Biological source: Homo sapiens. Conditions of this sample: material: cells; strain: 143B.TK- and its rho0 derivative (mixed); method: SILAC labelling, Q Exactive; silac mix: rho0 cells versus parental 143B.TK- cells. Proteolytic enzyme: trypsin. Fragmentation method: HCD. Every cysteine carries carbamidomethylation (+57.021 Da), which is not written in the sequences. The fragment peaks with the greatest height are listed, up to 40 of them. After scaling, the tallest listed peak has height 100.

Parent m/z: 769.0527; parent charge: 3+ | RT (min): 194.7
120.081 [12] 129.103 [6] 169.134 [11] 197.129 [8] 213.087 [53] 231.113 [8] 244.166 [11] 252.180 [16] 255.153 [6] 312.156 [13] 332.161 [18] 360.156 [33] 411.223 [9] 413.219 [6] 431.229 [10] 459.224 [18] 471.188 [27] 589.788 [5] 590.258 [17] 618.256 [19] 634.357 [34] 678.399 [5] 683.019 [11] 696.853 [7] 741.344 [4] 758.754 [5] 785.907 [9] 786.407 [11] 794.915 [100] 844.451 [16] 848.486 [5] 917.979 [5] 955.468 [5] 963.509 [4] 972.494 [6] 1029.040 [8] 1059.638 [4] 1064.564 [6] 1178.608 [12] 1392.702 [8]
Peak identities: y5 = 634.357, y7 +TI = 848.486, y8 +D = 963.509, y9 +T = 1064.564, y10 +N = 1178.608, y12 +DV = 1392.702, y12²⁺ = 696.853, y14²⁺ +PV = 794.915, y15²⁺ +V = 844.451, y16²⁺ +F = 917.979, y18³⁺ +PD = 683.019, b4 = 471.188, b5 +F = 618.256, y1-H2O = 129.103, y14-H2O²⁺ = 785.907, y14-NH3²⁺ = 786.407, a2 = 231.113, a5 = 590.258, VP-CO internal = 169.134, VP internal = 197.129, PD internal = 213.087, PVD internal = 312.156, FPD internal = 360.156, VPVD internal = 411.223, PDFV internal = 459.224, Imm-F = 120.081
Rank 1: [Gln->pyro-Glu]-QFPDFVPVDVNTDTIPFKDK (prob. 0.90)
Molecular formula: C108H157N23O33
Calculated monoisotopic mass: 2304.1314 Da
Intensity explained: 81%
Protein: ATP-dependent RNA helicase DDX55 (DDX55, Q8NHQ9)
Organism: Homo sapiens
Measured neutral mass: 2304.136 Da